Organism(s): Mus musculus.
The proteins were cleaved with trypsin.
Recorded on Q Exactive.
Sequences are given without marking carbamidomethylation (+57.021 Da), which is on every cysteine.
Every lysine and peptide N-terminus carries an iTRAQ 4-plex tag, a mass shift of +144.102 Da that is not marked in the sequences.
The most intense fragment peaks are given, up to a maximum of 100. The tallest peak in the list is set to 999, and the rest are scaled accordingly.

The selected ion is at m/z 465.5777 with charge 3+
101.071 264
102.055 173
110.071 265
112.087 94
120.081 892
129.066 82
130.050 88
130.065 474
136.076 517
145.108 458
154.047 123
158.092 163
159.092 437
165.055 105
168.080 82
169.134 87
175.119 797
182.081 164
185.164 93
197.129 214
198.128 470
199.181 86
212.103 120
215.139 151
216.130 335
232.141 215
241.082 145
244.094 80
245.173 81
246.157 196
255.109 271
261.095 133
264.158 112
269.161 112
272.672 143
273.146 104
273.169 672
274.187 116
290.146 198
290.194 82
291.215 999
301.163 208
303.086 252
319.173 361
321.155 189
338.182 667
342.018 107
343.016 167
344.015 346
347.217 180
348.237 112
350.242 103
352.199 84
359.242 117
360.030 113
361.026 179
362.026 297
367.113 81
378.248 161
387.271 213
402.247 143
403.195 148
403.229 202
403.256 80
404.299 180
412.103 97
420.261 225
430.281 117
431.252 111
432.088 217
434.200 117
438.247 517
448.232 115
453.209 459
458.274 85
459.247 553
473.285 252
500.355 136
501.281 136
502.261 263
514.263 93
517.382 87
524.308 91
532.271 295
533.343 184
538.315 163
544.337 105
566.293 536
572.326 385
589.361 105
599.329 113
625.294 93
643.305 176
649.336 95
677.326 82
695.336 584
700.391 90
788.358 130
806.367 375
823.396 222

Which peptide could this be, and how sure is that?
1. QWLQEIDRY (very strong, 99%)

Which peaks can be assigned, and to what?
  182.081 y1
  338.182 y2
  453.209 y3
  566.293 y4
  695.336 y5
  823.396 y6
  273.169 b1
  459.247 b2
  572.326 b3
  700.391 b4
  321.155 y2-NH3
  677.326 y5-H2O
  806.367 y6-NH3
  403.195 y6-H2O++
  245.173 a1
  431.252 a2
  544.337 a3
  514.263 EIDR internal
  101.071 Q immonium
  102.055 E immonium
  112.087 R-NH3 immonium
  136.076 Y immonium
  159.092 W immonium
  145.108 tag ion

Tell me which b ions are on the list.
b1, b2, b3 and b4.

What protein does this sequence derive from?
Ras-related protein Rab-1A (Rab1a, P62821), residues 104 to 112 (other genes whose proteins hold it: 1).

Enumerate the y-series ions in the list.
y1, y2, y3, y4, y5 and y6.

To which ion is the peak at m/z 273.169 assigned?
The annotation at m/z 273.169 is b1, which stands for the first residue (Q), charge 1+.